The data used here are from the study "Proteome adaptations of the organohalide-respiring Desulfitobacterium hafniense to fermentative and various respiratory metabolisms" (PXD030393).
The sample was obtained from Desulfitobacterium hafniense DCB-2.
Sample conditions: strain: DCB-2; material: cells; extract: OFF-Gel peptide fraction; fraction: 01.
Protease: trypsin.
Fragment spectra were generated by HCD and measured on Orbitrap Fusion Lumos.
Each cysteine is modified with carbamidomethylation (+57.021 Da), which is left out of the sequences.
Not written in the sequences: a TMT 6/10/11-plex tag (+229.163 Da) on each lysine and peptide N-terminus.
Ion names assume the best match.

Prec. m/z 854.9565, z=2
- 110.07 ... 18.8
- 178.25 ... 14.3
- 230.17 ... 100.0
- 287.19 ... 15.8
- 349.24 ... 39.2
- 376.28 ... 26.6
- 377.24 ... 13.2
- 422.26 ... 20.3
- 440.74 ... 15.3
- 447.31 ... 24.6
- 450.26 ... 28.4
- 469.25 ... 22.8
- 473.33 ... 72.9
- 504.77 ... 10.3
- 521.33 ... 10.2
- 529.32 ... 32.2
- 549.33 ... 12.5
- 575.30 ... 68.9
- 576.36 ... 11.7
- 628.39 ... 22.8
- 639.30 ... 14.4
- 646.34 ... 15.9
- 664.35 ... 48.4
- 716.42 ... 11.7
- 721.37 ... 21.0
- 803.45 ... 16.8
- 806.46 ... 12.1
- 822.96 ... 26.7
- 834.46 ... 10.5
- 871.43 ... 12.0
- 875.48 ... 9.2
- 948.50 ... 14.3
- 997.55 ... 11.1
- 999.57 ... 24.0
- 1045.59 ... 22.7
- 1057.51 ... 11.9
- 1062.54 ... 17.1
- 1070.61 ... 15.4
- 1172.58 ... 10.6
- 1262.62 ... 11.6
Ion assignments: 376.28 = y_1 +K, 473.33 = y_2 +P, 716.42 = y_5 +GGE, 803.45 = y_6 +S, 999.57 = y_8 +PV, 1070.61 = y_9 +A, 377.24 = b_1 +F, 639.30 = b_3 +M[+15.9949]D, 575.30 = b_3-CH4SO, 646.34 = b_4-CH4SO, 1172.58 = b_10-CH4SO, 349.24 = a_1, 822.96 = parent-CH4SO++, 230.17 = tag ion
Sequence: FM[+15.9949]DAPVSGGEPK, 99%
Modified residues: oxidation on M2
Monoisotopic mass: 1707.8908 Da
Explained intensity: 50%
Backbone bonds with an ion: 7 of 11
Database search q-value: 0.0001
Residues the ladder does not order: M2-D3, P5-V6, G8-E10
Another precursor seems to contribute: GYVDGLNNAEAK, charge 2, m/z 854.97; its peaks: 447.31 = y_2, 450.26 = b_2, 549.33 = b_3, 576.36 = y_3, 664.35 = b_4, 721.37 = b_5, 834.46 = b_6, 875.48 = y_6, 948.50 = b_7, 1045.59 = y_8, 1062.54 = b_8, 1262.62 = b_10